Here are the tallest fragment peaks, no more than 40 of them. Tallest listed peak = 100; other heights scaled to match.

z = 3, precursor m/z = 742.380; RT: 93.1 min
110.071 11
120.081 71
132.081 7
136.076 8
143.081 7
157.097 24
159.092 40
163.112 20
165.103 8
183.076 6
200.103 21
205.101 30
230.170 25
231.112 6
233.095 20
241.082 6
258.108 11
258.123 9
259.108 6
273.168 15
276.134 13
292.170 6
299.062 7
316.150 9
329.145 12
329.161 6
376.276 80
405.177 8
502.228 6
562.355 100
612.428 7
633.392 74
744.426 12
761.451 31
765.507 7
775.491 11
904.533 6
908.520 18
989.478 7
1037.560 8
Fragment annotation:
y1 376.276
y2 562.355
y3 633.392
y4 761.451
y5 908.520
y6 1037.560
b2 233.095
b9 989.478
y2-NH3++ 273.168
y4-NH3 744.426
a2 205.101
int. AA 143.081
int. AQ 200.103
int. QE 258.108
int. WA 258.123
int. FQ 276.134
int. LDS 316.150
int. AQE 329.145
int. WAA 329.161
int. QEF 405.177
int. DSLW 502.228
immonium F 120.081
immonium W 159.092
intact tag 230.170
Sequence: TMLDSLWAAAQEFQAWK[TMT6plex]
Conf.: 99%
PTMs: a TMT 6/10/11-plex tag on K17
Share of listed intensity explained: 81%
Cleavages seen: 8 of 16
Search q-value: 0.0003
Organism: Mus musculus
Observed mass: 2224.118 Da
Stretches of unproven order: T1-M2, L3-A9, A10-Q11

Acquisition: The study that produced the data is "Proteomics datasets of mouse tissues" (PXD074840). Sampled organism(s): Mus musculus. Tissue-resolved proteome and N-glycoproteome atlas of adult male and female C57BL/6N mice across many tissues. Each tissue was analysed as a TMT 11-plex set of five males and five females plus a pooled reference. Peptides were produced with trypsin as the protease. Data were collected with HCD fragmentation on Orbitrap Exploris 240.